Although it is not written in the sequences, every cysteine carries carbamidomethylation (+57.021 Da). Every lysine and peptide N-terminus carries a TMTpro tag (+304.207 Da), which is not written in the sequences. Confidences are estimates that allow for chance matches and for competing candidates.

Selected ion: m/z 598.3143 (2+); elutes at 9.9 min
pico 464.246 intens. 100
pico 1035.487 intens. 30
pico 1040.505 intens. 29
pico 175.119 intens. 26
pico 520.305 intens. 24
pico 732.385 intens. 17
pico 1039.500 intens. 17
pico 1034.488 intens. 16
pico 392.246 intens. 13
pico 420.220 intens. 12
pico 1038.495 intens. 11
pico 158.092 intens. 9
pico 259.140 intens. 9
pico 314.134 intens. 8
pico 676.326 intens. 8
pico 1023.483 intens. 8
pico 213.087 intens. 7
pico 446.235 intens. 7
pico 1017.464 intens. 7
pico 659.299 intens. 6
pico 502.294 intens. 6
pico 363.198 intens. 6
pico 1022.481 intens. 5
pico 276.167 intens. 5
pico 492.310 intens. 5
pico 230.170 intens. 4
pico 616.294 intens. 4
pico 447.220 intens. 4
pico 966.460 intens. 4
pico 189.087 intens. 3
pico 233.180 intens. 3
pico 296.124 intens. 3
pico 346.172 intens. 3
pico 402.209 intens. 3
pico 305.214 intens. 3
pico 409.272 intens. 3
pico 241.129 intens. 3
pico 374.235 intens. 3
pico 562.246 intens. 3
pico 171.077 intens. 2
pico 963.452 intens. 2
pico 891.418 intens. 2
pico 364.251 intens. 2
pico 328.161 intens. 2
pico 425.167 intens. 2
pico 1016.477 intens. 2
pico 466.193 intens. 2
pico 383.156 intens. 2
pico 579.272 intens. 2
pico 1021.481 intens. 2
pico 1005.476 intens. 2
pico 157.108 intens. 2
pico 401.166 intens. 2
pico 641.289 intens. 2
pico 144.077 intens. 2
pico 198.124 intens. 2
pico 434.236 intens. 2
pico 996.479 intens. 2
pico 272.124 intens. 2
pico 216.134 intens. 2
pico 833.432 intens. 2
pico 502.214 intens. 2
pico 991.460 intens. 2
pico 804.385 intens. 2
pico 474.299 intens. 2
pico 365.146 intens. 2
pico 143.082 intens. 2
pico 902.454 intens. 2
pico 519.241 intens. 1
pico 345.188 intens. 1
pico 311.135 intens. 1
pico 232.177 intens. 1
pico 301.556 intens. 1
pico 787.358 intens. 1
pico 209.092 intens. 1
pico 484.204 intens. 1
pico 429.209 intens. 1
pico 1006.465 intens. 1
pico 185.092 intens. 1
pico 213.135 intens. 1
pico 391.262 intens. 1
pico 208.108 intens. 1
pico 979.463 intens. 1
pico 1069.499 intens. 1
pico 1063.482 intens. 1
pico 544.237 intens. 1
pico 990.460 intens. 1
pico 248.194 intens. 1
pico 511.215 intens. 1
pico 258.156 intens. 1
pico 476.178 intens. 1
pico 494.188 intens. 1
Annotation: y1 at 175.119, y2 at 276.167, y3 at 363.198, y4 at 464.246, y5 at 579.272, y6 at 676.326, y7 at 804.385, b1 at 392.246, b2 at 520.305, b4 at 732.385, b5 at 833.432, y1-H2O at 157.108, y1-NH3 at 158.092, y2-H2O at 258.156, y2-NH3 at 259.140, y3-H2O at 345.188, y3-NH3 at 346.172, y4-H2O at 446.235, y4-NH3 at 447.220, y5-NH3 at 562.246, y6-NH3 at 659.299, y7-NH3 at 787.358, b2-H2O at 502.294, b6-H2O at 902.454, a1 at 364.251, a2 at 492.310, internal-TS-H2O at 171.077, internal-PD-CO at 185.092, internal-TS at 189.087, internal-PD at 213.087, internal-PDT-H2O at 296.124, internal-PDT at 314.134, internal-PDTS at 401.166, internal-PDTST at 502.214, tag ion at 305.214
Shortlist:
- SQPDTSTR (prob. 99%)
Mods: only the fixed ones; Molecular formula: C42[13C]7H83N13[15N]2O19; Error: -2.1 ppm; Share of listed intensity explained: 57%; Organism: Rattus norvegicus; Neutral mass: 1194.614 Da

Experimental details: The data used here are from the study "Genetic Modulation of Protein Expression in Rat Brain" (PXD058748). Species of origin: Rattus norvegicus. The sample: material: whole brain. The enzyme used for digestion was trypsin. MS instrument: Orbitrap Fusion | fragmentation: HCD.